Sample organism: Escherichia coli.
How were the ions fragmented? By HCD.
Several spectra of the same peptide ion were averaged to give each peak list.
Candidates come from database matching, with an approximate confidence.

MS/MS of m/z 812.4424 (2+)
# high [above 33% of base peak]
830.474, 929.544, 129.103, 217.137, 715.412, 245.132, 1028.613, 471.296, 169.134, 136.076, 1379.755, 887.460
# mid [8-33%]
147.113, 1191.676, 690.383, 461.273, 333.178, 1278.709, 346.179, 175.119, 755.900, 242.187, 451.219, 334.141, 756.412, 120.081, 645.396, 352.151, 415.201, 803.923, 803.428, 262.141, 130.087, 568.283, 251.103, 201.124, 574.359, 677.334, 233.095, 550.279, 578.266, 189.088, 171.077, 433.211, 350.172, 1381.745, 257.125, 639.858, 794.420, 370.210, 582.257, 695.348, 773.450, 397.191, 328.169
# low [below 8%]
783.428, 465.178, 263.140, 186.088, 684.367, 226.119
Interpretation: IMTSYVVGQALKADK [almost certain, 99%]
PTMs: none
Formula: C72H122N18O22S
Intensity explained: 75%
Protein: D-alanyl-D-alanine carboxypeptidase DacC (dacC, P08506)
Order not shown by the fragments: none
Peaks accounted for: 147.11 (y1), 262.14 (y2), 333.18 (y3), 461.27 (y4), 574.36 (y5), 645.40 (y6), 773.45 (y7), 830.47 (y8), 929.54 (y9), 1028.61 (y10), 1191.68 (y11), 1278.71 (y12), 639.86 (y12++), 1379.76 (y13), 690.38 (y13++), 755.90 (y14++), 245.13 (b2), 346.18 (b3), 433.21 (b4), 695.35 (b6), 794.42 (b7), 129.10 (y1-H2O), 130.09 (y1-NH3), 328.17 (b3-H2O), 415.20 (b4-H2O), 578.27 (b5-H2O), 677.33 (b6-H2O), 217.14 (a2), 171.08 (int TS-H2O), 186.09 (int GQ), 189.09 (int TS), 233.10 (int MT), 242.19 (int LK), 251.10 (int SY), 257.13 (int GQA), 263.14 (int YV), 334.14 (int TSY-H2O), 350.17 (int SYV), 352.15 (int TSY), 370.21 (int GQAL), 451.22 (int TSYV), 136.08 (imm(Y)), 756.41 (y14++ 13C)